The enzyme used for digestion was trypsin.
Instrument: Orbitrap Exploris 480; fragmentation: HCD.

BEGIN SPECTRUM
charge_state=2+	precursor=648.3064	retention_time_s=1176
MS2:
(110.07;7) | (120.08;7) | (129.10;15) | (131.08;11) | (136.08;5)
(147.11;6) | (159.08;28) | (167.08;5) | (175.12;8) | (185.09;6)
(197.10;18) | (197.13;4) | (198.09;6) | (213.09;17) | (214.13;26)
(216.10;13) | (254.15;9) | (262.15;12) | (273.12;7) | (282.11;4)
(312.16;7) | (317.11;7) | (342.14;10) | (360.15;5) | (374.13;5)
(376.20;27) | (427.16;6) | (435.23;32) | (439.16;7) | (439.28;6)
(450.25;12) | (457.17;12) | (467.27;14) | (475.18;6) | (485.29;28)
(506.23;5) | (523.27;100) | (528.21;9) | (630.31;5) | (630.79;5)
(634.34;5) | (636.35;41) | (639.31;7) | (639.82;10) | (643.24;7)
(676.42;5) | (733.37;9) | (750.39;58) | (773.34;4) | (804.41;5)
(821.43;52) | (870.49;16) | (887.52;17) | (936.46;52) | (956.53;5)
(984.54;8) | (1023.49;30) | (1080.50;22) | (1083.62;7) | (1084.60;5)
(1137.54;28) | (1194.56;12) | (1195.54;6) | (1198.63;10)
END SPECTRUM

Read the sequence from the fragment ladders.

The precursor ion at m/z 648.3064 carries charge 2+, so its neutral mass is 1294.598 Da.

y ladder, starting at 19.018 for water plus a proton, read from the C-terminus:
y1 175.12: +156.10 = R
y2 262.15: +87.03 = S
y3 376.20: +114.05 = N
y4 523.27: +147.07 = F
y5 636.35: +113.08 = L/I
y6 750.39: +114.04 = N
y7 821.43: +71.04 = A
y8 936.46: +115.03 = D
y9 1023.49: +87.03 = S
y10 1080.50: +57.01 = G
y11 1137.54: +57.04 = G
y12 1194.56: +57.02 = G
The last y ion falls 101.05 short of MH+, which corresponds to T

b ladder, read from the N-terminal end, beginning with a proton (1.007):
b2 159.08: +158.07 = a gap consistent with A + S, or G + T
b3 216.10: +57.02 = G
b4 273.12: +57.02 = G
b5 360.15: +87.03 = S
b6 475.18: +115.03 = D
b(n) 773.34: +298.16 = unidentified residues

matched_peptide = TGGGSDANIFNSR; calculated_mass = 1294.590 Da. The masses do not tell L from I, so that choice is not read from the ladders.

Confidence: high, 99%
Marked peaks: 523.27 -> y4, 750.39 -> y6, 821.43 -> y7, 936.46 -> y8, 636.35 -> y5, 1023.49 -> y9, 1137.54 -> y11, 159.08 -> b2, 376.20 -> y3, 1080.50 -> y10, 216.10 -> b3, 1194.56 -> y12, 262.15 -> y2, 457.17 -> b6-H2O, 131.08 -> a2, 342.14 -> b5-H2O, 528.21 -> b7-H2O, 733.37 -> y6-NH3, 175.12 -> y1, 273.12 -> b4, 317.11 -> GGSD internal, 643.24 -> b8-NH3, 120.08 -> imm(F), 475.18 -> b6, 198.09 -> b3-H2O, 506.23 -> y4-NH3, 360.15 -> b5, 804.41 -> y7-NH3, 773.34 -> b9